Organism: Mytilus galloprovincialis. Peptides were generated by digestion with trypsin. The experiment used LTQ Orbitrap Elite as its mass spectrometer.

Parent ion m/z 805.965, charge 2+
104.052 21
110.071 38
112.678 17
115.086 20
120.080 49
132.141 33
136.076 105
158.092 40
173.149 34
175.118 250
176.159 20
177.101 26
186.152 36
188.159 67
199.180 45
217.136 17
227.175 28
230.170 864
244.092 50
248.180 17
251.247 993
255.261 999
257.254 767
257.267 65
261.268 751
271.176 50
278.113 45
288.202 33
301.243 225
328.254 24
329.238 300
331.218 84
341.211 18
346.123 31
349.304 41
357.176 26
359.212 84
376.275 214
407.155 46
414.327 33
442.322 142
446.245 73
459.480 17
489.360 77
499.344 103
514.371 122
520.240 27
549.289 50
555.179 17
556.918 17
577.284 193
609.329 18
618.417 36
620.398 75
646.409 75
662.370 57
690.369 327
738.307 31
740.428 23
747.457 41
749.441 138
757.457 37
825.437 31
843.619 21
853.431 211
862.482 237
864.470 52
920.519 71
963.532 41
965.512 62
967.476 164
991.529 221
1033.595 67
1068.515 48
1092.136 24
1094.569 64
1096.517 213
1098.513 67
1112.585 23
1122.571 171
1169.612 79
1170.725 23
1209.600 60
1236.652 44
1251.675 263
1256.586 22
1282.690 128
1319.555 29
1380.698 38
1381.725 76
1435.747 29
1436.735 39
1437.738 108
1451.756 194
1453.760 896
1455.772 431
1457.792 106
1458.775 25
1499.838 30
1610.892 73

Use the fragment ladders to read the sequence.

In neutral form, the 2+ precursor at m/z 805.965 has a mass of 1609.915 Da.

Starting from water plus a proton (19.018), the y series reads from the C-terminus:
y1 376.275: +357.257 = K(+229.16)
y2 489.360: +113.085 = L/I
y3 620.398: +131.038 = M
y4 749.441: +129.043 = E
y5 864.470: +115.029 = D
y6 965.512: +101.042 = T
y7 1112.585: +147.073 = F
y8 1169.612: +57.027 = G
y9 1282.690: +113.078 = L/I
MH+ exceeds the last y ion by 328.23, corresponding to V with the terminal +229.16

b series | from N-terminus | start H+ (1.007):
b1 329.238: +328.231 = V with the terminal +229.16
b2 442.322: +113.084 = L/I
b3 499.344: +57.022 = G
b4 646.409: +147.065 = F
b5 747.457: +101.048 = T
b6 862.482: +115.025 = D
b7 991.529: +129.047 = E
b8 1122.571: +131.042 = M
Subtract the last b ion from the whole peptide (MH+, less water): 470.34 = perhaps K(+229.16) + L/I (order unknown)

It matches [TMT6plex]-VLGFTDEMIK[TMT6plex], which is 1609.916 Da by calculation. Telling L from I takes more than these masses.

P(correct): 99%
Assigned peaks: y1 (376.28) | y2 (489.36) | y3 (620.40) | y4 (749.44) | y5 (864.47) | y6 (965.51) | y7 (1112.59) | y8 (1169.61) | y9 (1282.69) | b1 (329.24) | b2 (442.32) | b3 (499.34) | b4 (646.41) | b5 (747.46) | b6 (862.48) | b7 (991.53) | b8 (1122.57) | y7-H2O (1094.57) | a1 (301.24) | a2 (414.33) | a4 (618.42) | a7 (963.53) | imm. M (104.05) | imm. F (120.08) | intact tag (230.17)
Another precursor seems to contribute: [TMT6plex]-ESMLYNELLLR/2 at m/z 805.45, with y1 (175.12) | y2 (288.20) | b2 (446.25) | y4 (514.37) | b3 (577.28) | b4 (690.37) | y6 (757.46) | b5 (853.43) | y7 (920.52) | b6 (967.48) | b7 (1096.52) | b8 (1209.60) | y10 (1251.68)